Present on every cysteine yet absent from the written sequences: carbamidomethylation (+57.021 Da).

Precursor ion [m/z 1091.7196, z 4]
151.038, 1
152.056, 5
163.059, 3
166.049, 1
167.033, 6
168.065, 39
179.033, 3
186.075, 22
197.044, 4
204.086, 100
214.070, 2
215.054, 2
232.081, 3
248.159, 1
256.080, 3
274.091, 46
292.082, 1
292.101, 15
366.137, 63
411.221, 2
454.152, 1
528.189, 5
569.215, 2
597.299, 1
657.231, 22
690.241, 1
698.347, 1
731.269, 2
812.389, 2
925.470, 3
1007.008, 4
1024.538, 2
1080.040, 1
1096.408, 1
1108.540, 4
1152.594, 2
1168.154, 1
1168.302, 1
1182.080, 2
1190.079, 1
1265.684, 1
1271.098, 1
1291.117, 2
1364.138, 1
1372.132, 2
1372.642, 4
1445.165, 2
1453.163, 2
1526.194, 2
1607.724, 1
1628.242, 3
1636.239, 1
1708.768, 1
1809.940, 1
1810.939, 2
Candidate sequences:
#1 LN[+2553.9097]DTTLQVLNTWYTK 90%
Mods: an N-glycan of composition HexNAc5Hex5Fuc1NeuAc2 on N2 | Explained intensity: 82% | Bond coverage: 9 of 14 | Precursor neutral mass: 4362.849 Da | Residues whose order the peaks leave open: L1-T5, T14-K15
Interpreted peaks:
ion	m/z
ox HexNAc-2H2O	168.065
ox HexNAc-H2O	186.075
ox HexNAc	204.086
y2	248.159
ox NeuAc-H2O	274.091
ox NeuAc	292.101
ox HexHexNAc	366.137
y3	411.221
ox Hex2HexNAc	528.189
y4	597.299
ox HexHexNAcNeuAc	657.231
y5	698.347
y6	812.389
y7	925.470
Y1++	1007.008
y8	1024.538
Y1+Fuc++	1080.040
Y2++	1108.540
y9	1152.594
y10	1265.684
Y0	1809.940
Y0 13C	1810.939

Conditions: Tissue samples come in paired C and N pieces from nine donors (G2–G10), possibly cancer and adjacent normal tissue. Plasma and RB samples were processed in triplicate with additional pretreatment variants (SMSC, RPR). The proteins were cleaved with trypsin. Method used for fragmentation: HCD.